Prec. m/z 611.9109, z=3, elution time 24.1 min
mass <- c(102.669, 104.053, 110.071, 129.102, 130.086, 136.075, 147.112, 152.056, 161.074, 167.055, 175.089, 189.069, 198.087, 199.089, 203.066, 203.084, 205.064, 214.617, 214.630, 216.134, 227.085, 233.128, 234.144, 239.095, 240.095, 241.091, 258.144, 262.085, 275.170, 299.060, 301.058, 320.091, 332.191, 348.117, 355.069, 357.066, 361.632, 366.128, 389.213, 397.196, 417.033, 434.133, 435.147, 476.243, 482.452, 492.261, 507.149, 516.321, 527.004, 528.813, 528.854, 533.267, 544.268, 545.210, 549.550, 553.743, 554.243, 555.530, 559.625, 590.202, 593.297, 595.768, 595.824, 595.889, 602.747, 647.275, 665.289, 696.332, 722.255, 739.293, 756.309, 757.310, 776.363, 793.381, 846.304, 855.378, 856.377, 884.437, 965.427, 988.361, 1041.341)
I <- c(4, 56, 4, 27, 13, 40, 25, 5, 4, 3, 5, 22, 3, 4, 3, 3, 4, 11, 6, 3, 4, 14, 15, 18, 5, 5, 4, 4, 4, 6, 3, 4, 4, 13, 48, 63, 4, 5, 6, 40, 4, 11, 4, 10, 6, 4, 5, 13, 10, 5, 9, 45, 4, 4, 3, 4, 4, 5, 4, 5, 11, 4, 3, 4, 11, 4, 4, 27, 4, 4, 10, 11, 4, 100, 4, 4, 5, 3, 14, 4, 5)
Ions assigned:
147.11 y(1)
275.17 y(2)
332.19 y(3)
389.21 y(4)
476.24 y(5)
533.27 y(6)
696.33 y(7)
793.38 y(8)
397.20 y(8)++
965.43 y(10)
205.06 b(2)
262.09 b(3)
722.26 b(8)
1041.34 b(11)
129.10 y(1)-H2O
130.09 y(1)-NH3
258.14 y(2)-NH3
776.36 y(8)-NH3
198.09 b(3)-CH4SO
590.20 b(7)-H2O
320.09 internal M(+15.99)GD
434.13 internal NM(+15.99)GD
104.05 M immonium
136.08 Y immonium
Candidate: M(+15.99)GGGGTMNM(+15.99)GDPYGSGGQK (prob. 75%); else MGGGGTM(+15.99)NM(+15.99)GDPYGSGGQK (prob. 20%)
Same sequence; the site is what is uncertain.
Species: Mus musculus; Neutral mass: 1832.711 Da

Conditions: Sampled organism(s): Mus musculus. Recorded for this sample: material: brain lysate; extract: RNA pulldown eluate (biotin elution). enzyme=trypsin. Tandem mass spectra were obtained on Q Exactive HF.